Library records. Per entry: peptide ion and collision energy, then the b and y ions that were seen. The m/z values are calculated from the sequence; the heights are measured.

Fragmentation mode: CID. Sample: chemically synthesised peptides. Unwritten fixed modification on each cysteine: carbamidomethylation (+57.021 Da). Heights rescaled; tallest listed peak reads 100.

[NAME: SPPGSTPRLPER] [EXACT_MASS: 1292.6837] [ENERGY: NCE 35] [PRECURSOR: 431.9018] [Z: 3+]
#mz	rel_int	annotation
175.1190	1	y1
185.0921	11	b2
201.1108	1	y3^2
257.6528	1	y4^2
282.1448	2	b3
304.1616	1	y2
335.7034	1	y5^2
339.1663	1	b4
384.2298	1	y6^2
401.2143	1	y3
426.1983	15	b5
434.7536	1	y7^2
447.2456	1	b9^2
478.2696	1	y8^2
506.7803	8	y9^2
514.2984	1	y4
527.2460	1	b6
555.3067	100	y10^2
603.8331	1	y11^2
767.4523	1	y6
893.4839	1	b9
955.5320	1	y8

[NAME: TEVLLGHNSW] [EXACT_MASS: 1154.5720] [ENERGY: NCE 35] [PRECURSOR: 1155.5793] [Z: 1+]
#mz	rel_int	annotation
406.1721	4	y3
443.2500	4	b4
543.2310	32	y4
556.3341	3	b5
600.2525	61	y5
613.3555	5	b6
713.3365	52	y6
750.4145	63	b7
826.4206	38	y7
864.4574	99	b8
925.4890	38	y8
951.4894	100	b9
1054.5316	4	y9

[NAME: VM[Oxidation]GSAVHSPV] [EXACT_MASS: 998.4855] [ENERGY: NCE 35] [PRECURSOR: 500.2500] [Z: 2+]
#mz	rel_int	annotation
215.1390	33	y2
247.1111	25	b2
269.6528	1	y5^2
302.1711	15	y3
304.1326	4	b3
305.1714	1	y6^2
348.6874	1	y7^2
349.6682	5	b7^2
377.1981	1	y8^2
391.1646	4	b4
393.1842	12	b8^2
439.2299	12	y4
441.7105	22	b9^2
450.7158	55	y9^2
462.2017	4	b5
538.2984	7	y5
561.2701	5	b6
609.3355	8	y6
696.3675	6	y7
698.3290	17	b7
753.3890	100	y8
785.3610	40	b8
882.4138	2	b9
900.4244	6	y9

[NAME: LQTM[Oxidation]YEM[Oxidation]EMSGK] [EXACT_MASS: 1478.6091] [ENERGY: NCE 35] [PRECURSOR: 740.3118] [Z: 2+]
#mz	rel_int	annotation
242.1499	15	b2
291.1663	9	y3
343.1976	5	b3
414.1673	1	y7^2
422.2068	10	y4
490.2330	4	b4
551.2494	8	y5
569.2167	3	y9^2
619.7405	39	y10^2
653.2963	6	b5
683.7698	13	y11^2
698.2848	18	y6
782.3389	4	b6
827.3274	20	y7
929.3743	4	b7
990.3907	31	y8
1058.4169	6	b8
1137.4261	23	y9
1189.4574	11	b9
1238.4738	100	y10
1276.4894	6	b10
1333.5109	2	b11
1366.5323	1	y11